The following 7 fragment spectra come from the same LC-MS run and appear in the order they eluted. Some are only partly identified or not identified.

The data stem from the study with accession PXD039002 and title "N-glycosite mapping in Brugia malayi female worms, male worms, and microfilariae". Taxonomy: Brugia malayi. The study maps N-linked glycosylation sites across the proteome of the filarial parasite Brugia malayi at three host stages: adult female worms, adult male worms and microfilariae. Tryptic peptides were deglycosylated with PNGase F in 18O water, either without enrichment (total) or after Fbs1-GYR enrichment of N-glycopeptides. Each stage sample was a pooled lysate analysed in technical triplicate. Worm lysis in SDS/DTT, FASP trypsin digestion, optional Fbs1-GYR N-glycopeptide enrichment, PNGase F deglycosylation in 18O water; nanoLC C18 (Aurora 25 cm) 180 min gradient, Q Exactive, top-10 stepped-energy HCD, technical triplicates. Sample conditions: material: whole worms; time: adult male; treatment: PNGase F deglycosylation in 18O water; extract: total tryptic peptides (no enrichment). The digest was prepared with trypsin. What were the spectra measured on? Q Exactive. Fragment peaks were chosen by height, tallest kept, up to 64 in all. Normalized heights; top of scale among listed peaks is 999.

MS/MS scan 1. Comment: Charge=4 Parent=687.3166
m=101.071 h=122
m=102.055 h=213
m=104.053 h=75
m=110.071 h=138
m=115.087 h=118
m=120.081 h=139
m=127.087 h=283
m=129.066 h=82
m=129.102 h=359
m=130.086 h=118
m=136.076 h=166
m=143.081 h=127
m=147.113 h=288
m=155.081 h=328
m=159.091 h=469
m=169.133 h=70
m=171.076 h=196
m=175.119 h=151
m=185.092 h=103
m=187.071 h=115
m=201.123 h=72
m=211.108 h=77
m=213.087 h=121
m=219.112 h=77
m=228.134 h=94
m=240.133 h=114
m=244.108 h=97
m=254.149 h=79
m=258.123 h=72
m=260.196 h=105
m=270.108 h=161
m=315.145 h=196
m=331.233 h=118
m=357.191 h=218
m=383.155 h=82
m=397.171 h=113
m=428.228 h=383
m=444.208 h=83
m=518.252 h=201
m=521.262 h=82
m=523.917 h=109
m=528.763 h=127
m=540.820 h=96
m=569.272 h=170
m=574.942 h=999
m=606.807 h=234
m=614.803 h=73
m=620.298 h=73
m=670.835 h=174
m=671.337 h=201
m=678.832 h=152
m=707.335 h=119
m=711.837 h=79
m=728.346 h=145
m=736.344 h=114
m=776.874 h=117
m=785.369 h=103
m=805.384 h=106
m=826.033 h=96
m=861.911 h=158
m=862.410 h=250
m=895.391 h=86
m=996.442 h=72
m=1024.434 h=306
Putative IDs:
1) GPVGPP(ox)GEMGEP(ox)GPDGAP(ox)GRPGSP(ox)GRDGK (outside chance)
2) GPVGPP(ox)GEMGEP(ox)GPDGAPGRP(ox)GSP(ox)GRDGK (outside chance)
3) GPVGPP(ox)GEMGEP(ox)GPDGAP(ox)GRP(ox)GSPGRDGK (outside chance)
The peaks do not settle the modification site.
Peak assignments under the best match: 574.942 [y18+++], 159.091 [y4+++], 129.102 [y1-H2O], 155.081 [b2], 1024.434 [b11], 147.113 [y1], 127.087 [a2], 862.410 [y18++ isotope], 606.807 [y12++], 102.055 [imm. E], 671.337 [y14++ isotope], 518.252 [y16+++], 171.076 [internal P(ox)G], 670.835 [y14++], 270.108 [internal GPD], 861.911 [y18++], 728.346 [y15++], 143.081 [internal P(ox)G-CO], 101.071 [internal GA-CO], 213.087 [internal PD], 707.335 [b8], 130.086 [y1-NH3], 776.874 [y16++], 187.071 [internal GE], 397.171 [internal PP(ox)GE], 805.384 [y17++], 185.092 [internal AP(ox)], 895.391 [b10], 383.155 [internal P(ox)GPD], 129.066 [internal GA], 254.149 [b3], 211.108 [internal PP(ox)], 104.053 [imm. M], 996.442 [a11]

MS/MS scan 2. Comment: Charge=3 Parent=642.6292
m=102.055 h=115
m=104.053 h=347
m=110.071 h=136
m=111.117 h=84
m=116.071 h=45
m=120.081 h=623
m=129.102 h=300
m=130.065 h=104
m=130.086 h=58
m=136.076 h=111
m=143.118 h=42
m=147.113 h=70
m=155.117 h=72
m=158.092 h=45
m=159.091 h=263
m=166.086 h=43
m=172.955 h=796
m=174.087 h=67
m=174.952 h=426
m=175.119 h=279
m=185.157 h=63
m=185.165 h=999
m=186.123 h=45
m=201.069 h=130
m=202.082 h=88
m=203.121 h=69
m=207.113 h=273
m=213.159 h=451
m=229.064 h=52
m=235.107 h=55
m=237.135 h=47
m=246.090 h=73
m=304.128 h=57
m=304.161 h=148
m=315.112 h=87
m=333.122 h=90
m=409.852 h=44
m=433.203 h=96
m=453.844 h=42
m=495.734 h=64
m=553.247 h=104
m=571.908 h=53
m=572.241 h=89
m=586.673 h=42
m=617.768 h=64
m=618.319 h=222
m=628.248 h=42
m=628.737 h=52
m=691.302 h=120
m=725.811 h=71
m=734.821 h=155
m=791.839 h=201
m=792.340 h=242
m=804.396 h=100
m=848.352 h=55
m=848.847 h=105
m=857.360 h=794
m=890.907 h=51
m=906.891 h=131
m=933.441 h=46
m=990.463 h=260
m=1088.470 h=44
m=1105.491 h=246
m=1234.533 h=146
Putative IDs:
1) IVMNSFEN(deam)GEWGKEER (secure)
Modified residues: deamidation on N8
Bond coverage: 14 of 15
Residues whose order the peaks leave open: G12-K13
Peak assignments: 185.165 [a2], 857.360 [y14++], 120.081 [imm. F], 213.159 [b2], 104.053 [imm. M], 175.119 [y1], 207.113 [internal SF-CO], 159.091 [imm. W], 990.463 [y8], 1105.491 [y9], 792.340 [y13++ isotope], 618.319 [y5], 791.839 [y13++], 734.821 [y12++], 304.161 [y2], 1234.533 [y10], 906.891 [y15++], 691.302 [y11++], 102.055 [imm. E], 848.847 [y14-NH3++], 553.247 [y9++], 804.396 [y6], 433.203 [y3], 333.122 [internal MNS], 572.241 [y14+++ isotope], 202.082 [internal NS], 315.112 [internal MNS-H2O], 246.090 [internal MN], 725.811 [y12-H2O++], 174.087 [internal NS-CO], 495.734 [y8++], 617.768 [y10++], 848.352 [y14-H2O++], 235.107 [internal SF], 571.908 [y14+++], 933.441 [y7], 158.092 [y1-NH3], 186.123 [internal GK], 1088.470 [y9-NH3]

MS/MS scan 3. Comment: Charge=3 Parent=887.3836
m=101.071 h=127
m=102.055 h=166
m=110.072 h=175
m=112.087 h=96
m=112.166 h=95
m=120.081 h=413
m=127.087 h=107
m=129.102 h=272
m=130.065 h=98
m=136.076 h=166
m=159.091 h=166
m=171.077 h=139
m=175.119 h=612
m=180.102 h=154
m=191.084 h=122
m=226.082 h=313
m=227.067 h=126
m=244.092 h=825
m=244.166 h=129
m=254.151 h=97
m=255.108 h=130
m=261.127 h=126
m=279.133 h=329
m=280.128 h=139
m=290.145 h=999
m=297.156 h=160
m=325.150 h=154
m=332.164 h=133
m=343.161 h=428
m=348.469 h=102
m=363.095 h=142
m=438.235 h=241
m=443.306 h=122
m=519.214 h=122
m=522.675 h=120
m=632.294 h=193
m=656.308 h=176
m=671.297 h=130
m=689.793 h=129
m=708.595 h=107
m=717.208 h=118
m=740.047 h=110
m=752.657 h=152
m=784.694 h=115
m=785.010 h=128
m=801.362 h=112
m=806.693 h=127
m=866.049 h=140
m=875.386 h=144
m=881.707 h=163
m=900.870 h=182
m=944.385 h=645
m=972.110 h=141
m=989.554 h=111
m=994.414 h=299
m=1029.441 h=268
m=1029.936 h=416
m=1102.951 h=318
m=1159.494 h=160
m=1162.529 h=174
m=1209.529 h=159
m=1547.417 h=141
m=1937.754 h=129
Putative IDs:
1) ENVLM(ox)AVSC(cam)DTFDASKEDINN(deam)DR (probable)
Modified residues: oxidation on M5, carbamidomethylation on C9 and deamidation on N21
Bond coverage: 11 of 22
Residues whose order the peaks leave open: E1-N2, A6-V7, C9-D13, A14-D18, N20-N21
Peak assignments: 290.145 [y2], 244.092 [b2], 944.385 [y16++], 175.119 [y1], 343.161 [b3], 1029.936 [y18++ isotope], 120.081 [imm. F], 1102.951 [y19++], 226.082 [b2-H2O], 1029.441 [y18++], 438.235 [b4-H2O], 632.294 [y5], 900.870 [y15++], 656.308 [b6-H2O], 1162.529 [y10], 102.055 [a1], 881.707 [prec-NH3+++], 1159.494 [y20++], 325.150 [b3-H2O], 363.095 [internal SC(cam)D], 866.049 [prec-CH4SO+++], 332.164 [internal LM(ox)A], 227.067 [b2-NH3], 261.127 [internal LM(ox)], 519.214 [y4], 112.087 [imm. R-NH3]

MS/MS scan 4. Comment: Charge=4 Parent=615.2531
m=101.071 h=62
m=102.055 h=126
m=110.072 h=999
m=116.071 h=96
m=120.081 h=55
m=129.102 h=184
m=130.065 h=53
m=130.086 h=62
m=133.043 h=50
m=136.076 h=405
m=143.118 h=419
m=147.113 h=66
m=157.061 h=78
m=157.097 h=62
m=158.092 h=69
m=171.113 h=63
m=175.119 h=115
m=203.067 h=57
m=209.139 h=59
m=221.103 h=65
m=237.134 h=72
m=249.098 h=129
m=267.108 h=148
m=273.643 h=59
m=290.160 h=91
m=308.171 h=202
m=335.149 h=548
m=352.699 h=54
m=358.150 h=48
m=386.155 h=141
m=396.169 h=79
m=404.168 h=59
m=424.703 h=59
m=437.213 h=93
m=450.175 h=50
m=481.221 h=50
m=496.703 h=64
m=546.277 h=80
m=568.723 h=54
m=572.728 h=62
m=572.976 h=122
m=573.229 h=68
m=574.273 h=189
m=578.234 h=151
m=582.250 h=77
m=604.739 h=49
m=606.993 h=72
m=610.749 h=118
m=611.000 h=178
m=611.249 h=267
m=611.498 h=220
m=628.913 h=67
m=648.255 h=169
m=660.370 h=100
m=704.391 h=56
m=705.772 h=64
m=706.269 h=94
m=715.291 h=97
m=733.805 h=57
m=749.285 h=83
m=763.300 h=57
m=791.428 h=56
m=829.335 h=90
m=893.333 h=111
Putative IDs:
1) GIHEHVGNN(deam)SDSSEYNHQDC(cam)R with an M+2 precursor (uncertain)
2) GIHEHVGN(deam)NSDSSEYNHQDC(cam)R with an M+2 precursor (uncertain)
Peak assignments under the best match: 110.072 [imm. H], 335.149 [y2], 143.118 [a2], 136.076 [imm. Y], 308.171 [b3], 574.273 [b5], 129.102 [internal VG-CO], 648.255 [y10++], 578.234 [y4], 267.108 [internal HE], 386.155 [internal HEH-H2O], 249.098 [internal HE-H2O], 102.055 [imm. E], 175.119 [y1], 715.291 [y5], 706.269 [y11++ isotope], 437.213 [b4], 290.160 [b3-H2O], 829.335 [y6], 749.285 [y12++], 546.277 [a5], 237.134 [internal HV], 158.092 [y1-NH3], 705.772 [y11++], 496.703 [y7++], 171.113 [b2], 157.097 [internal VG], 101.071 [imm. Q], 209.139 [internal HV-CO], 404.168 [internal HEH], 203.067 [internal N(deam)S], 450.175 [y3], 133.043 [imm. C(cam)], 604.739 [y9++], 358.150 [y5++]

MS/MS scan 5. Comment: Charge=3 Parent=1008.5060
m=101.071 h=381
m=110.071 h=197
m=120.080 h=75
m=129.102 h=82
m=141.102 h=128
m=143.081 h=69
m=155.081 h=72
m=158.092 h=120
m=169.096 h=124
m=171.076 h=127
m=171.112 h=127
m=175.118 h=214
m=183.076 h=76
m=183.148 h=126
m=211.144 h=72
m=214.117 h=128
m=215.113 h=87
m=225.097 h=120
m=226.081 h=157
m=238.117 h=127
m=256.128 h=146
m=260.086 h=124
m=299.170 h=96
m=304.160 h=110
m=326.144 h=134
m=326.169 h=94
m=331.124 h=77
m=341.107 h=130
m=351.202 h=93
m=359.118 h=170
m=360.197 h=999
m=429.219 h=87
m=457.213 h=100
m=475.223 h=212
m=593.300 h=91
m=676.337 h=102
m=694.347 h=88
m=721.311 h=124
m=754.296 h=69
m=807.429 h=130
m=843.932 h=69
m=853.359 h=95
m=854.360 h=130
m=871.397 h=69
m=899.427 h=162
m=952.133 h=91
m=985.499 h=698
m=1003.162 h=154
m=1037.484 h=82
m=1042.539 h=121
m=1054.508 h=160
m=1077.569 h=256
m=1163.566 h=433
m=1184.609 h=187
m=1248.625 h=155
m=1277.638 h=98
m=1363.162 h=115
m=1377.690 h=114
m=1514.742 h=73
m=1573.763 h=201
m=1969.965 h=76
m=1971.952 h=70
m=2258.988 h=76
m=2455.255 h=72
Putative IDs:
1) VAQNDENVAIPASLSHTLPLVYSEN(deam)GAGR (probable)
Modified residues: deamidation on N25
Bond coverage: 12 of 28
Residues whose order the peaks leave open: V1-A2, N4-D5, E6-V8, A9-I10, P11-S15, T17-L18, P19-V21, Y22-E24, G26-G28
Peak assignments: 360.197 [y4], 985.499 [y19++], 1163.566 [y11], 101.071 [imm. Q], 1077.569 [y21++], 175.118 [y1], 475.223 [y5], 110.071 [imm. H], 359.118 [internal NDE], 1054.508 [b10], 1248.625 [y24++], 256.128 [internal PAS], 326.144 [internal SHT], 854.360 [y8], 341.107 [internal NDE-H2O], 214.117 [internal NV], 141.102 [internal PA-CO], 238.117 [y5++], 171.112 [b2], 183.148 [internal IP-CO], 169.096 [internal PA], 158.092 [y1-NH3], 225.097 [internal SH], 1363.162 [y26++], 1377.690 [y13], 299.170 [b3], 853.359 [b8-NH3], 593.300 [internal PASLSH], 215.113 [y2-NH3], 1037.484 [b10-NH3], 1969.965 [y19], 1514.742 [y14], 211.144 [internal IP], 754.296 [b7-NH3]

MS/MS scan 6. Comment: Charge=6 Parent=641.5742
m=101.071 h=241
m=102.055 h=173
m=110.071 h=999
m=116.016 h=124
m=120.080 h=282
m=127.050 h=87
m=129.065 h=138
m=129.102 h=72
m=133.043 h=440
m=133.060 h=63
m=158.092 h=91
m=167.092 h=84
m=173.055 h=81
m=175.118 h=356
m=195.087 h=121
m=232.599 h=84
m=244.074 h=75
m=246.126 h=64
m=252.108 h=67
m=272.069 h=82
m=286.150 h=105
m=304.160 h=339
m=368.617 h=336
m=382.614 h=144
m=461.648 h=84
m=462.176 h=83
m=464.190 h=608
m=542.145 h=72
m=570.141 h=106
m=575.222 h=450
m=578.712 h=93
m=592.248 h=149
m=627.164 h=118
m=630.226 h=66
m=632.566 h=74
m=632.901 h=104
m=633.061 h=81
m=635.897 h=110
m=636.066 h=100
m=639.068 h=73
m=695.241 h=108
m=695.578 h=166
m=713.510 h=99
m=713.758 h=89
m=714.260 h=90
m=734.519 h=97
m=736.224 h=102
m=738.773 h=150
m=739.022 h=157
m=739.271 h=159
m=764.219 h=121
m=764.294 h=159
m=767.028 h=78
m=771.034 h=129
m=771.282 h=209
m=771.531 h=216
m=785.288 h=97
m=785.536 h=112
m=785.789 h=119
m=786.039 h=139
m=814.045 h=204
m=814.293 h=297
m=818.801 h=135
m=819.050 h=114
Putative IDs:
1) C(pyrocam)EC(cam)HGHASQC(cam)DKEHGFC(cam)LDC(cam)QHNTEGDQC(cam)ER (uncertain)
Peak assignments: 110.071 [imm. H], 464.190 [y3], 575.222 [y4-NH3], 133.043 [imm. C(cam)], 175.118 [y1], 304.160 [y2], 120.080 [imm. F], 101.071 [imm. Q], 771.282 [b19+++], 102.055 [imm. E], 695.578 [b17+++ isotope], 764.294 [y6], 592.248 [y4], 382.614 [b6++], 116.016 [a1], 195.087 [internal HG], 764.219 [b6], 627.164 [b5], 695.241 [b17+++], 570.141 [b4], 286.150 [y2-H2O], 736.224 [a6], 158.092 [y1-NH3], 232.599 [y3++], 461.648 [b8++], 167.092 [internal HG-CO], 173.055 [internal GD], 542.145 [a4], 252.108 [internal HN]

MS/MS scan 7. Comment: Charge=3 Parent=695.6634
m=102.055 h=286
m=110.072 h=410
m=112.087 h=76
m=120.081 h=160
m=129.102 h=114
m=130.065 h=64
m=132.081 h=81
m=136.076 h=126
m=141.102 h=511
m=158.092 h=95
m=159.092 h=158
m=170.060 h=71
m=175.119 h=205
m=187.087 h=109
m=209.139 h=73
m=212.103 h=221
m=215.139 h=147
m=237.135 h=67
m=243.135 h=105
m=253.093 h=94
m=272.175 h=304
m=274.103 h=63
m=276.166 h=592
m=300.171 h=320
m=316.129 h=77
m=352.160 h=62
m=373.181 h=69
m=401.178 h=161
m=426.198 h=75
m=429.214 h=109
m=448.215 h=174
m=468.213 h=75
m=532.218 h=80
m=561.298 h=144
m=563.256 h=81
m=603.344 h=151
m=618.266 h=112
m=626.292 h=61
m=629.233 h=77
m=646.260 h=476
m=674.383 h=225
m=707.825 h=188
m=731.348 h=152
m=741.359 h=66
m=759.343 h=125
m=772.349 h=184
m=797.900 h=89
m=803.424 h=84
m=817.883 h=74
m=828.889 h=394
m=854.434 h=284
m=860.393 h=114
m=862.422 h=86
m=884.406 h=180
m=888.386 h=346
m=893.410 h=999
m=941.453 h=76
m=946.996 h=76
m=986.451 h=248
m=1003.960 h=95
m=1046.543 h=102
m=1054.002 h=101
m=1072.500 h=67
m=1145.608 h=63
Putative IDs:
1) IWELEYPEEAEASLDRL with a sodium ion in place of a proton (+21.982 Da); the site is not settled (probable)
Peak assignments: 893.410 [y15++], 828.889 [y14++], 300.171 [b2], 272.175 [a2], 102.055 [imm. E], 986.451 [y16++], 674.383 [y6], 707.825 [y12++], 772.349 [y13++], 884.406 [y15-H2O++], 159.092 [imm. W], 603.344 [y5], 136.076 [imm. Y], 429.214 [b3], 803.424 [y7], 112.087 [imm. R-NH3], 626.292 [y11++]